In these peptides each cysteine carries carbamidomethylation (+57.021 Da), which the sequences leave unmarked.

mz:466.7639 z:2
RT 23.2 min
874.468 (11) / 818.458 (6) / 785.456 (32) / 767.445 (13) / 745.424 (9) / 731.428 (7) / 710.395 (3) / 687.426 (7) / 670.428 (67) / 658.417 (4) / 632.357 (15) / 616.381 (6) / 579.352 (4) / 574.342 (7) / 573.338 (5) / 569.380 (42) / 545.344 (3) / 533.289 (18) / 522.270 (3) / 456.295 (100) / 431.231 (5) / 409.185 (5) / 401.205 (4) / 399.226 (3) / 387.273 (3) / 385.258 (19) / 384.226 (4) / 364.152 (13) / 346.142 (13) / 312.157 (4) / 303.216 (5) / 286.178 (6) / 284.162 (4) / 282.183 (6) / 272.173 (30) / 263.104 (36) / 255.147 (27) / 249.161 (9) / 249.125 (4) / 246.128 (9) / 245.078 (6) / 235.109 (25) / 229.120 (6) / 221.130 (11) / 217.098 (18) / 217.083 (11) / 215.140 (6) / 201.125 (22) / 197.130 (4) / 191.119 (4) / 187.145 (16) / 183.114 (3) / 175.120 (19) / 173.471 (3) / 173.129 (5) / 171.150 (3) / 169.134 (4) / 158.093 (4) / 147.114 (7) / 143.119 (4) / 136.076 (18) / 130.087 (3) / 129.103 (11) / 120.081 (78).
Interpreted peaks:
y1: 175.120
y2: 272.173
y3: 385.258
y4: 456.295
y5: 569.380
y6: 670.428
y7: 785.456
b2: 263.104
b3: 364.152
y1-NH3: 158.093
y2-NH3: 255.147
y7-H2O: 767.445
y7-H2O(2+): 384.226
b3-H2O: 346.142
a2: 235.109
internal-TL-CO: 187.145
internal-TL-H2O: 197.130
internal-TL: 215.140
internal-DT: 217.083
internal-AIP: 282.183
internal-TLA: 286.178
internal-DTLA: 401.205
imm. F: 120.081
Peptide candidates:
- FDTLAIPR [0.99]
Modified residues: none
Elemental formula: C43H69N11O12
Calculated monoisotopic mass: 931.5127 Da
Precursor mass error: +0.6 ppm
Cleavages seen: 7 of 7
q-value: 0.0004
Source protein: Nicotinate-nucleotide--dimethylbenzimidazole phosphoribosyltransferase (cobT, A0A2C9CHM9)
Protein positions: 33-40
Species: Kuenenia stuttgartiensis
Precursor neutral mass: 931.513 Da
Stretches of unproven order: none

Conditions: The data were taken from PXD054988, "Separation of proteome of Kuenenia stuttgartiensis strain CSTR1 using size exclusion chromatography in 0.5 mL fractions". Sample source (organism): Candidatus Kuenenia stuttgartensis. Conditions of this sample: run type: fraction series; strain: CSTR1; material: cell extract; extract: size exclusion fraction F18 (0.5 mL); fraction: F18. Enzymatic digestion was performed using trypsin. Which instrument and fragmentation? Orbitrap Fusion and HCD.